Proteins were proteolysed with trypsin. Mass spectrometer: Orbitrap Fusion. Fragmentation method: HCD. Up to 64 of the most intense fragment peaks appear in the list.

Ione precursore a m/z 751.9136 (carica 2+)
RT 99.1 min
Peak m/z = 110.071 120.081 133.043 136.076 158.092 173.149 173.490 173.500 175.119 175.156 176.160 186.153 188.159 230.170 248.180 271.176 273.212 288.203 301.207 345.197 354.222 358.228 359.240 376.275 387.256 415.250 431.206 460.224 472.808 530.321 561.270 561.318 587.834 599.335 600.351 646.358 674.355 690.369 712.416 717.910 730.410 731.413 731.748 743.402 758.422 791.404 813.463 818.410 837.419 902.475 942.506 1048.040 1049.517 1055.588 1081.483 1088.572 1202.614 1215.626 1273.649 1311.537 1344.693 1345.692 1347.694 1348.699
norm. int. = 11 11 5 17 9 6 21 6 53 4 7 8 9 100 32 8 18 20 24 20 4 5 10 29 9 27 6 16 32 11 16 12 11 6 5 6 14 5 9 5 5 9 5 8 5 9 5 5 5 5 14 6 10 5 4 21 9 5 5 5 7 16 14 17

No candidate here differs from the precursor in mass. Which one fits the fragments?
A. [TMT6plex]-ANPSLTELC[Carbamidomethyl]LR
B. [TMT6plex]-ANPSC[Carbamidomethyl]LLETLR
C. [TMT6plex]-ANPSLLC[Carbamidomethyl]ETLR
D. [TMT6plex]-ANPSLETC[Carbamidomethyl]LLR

A, that is, [TMT6plex]-ANPSLTELC[Carbamidomethyl]LR. Tally of matched b and y ions: 15 for A, 8 for B, 10 for C and 12 for D.

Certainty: near certain, 99%
Marked peaks:
tag ion: 230.170
y1: 175.119
b2: 415.250
b1: 301.207
y9: 1088.572
y2: 288.203
a1: 273.212
b7: 942.506
y4: 561.318
y10: 1202.614
a2: 387.256
y6: 791.404
y1-NH3: 158.092
b5: 712.416
y2-NH3: 271.176
precursor-NH3²⁺: 743.402
y3-NH3: 431.206
b4: 599.335
b6: 813.463
b8: 1055.588
imm C(cam): 133.043
b9: 1215.626
y5: 690.369
Likely interfering peptide: [TMT6plex]-DDTIYEDDDVK[TMT6plex]EAIR (3+), giving y3 359.240, b2 460.224, b3 561.270, b4 674.355, b5 837.419, b7 1081.483, b9 1311.537